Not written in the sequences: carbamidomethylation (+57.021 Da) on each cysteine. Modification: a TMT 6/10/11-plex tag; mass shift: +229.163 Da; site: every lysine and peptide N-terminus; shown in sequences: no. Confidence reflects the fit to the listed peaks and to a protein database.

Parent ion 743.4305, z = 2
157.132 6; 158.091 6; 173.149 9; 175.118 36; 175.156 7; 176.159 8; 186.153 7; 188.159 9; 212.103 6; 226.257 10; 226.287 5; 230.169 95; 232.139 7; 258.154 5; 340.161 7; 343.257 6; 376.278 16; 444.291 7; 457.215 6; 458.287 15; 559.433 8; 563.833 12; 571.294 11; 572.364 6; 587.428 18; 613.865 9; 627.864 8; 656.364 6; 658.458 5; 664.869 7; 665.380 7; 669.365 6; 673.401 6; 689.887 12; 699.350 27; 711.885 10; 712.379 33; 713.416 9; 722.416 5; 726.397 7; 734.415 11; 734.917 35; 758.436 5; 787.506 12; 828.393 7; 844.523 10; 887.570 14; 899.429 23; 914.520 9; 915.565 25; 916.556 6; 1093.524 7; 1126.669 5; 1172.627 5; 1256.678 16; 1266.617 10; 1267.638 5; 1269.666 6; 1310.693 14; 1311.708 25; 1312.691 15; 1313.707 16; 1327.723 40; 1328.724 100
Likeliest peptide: KAEGAPNQGR [secure]
Formula: C57[13C]8H110N18[15N]2O19 | Mass error: -0.0 ppm | Bond coverage: 8 of 9
Annotated peaks: 158.091 y1-NH3; 175.118 y1; 230.169 whole tag; 232.139 y2; 340.161 internal PNQ; 457.215 y4-NH3; 458.287 b5²⁺; 559.433 a1; 563.833 b7²⁺; 571.294 y5; 587.428 b1; 627.864 b8²⁺; 656.364 b9²⁺; 658.458 b2; 699.350 y7; 734.415 prec-H2O²⁺; 734.917 prec-NH3²⁺; 787.506 b3; 828.393 y8; 844.523 b4; 887.570 a5; 899.429 y9; 915.565 b5; 1126.669 b7

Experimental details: The sample originates from Homo sapiens. Sample conditions: strain: SaOS-2; material: osteosarcoma cells; tmt mix: MST4 overexpression and empty vector control, three replicates each. The protease here was trypsin. Instrument = Orbitrap Fusion; fragmentation = HCD.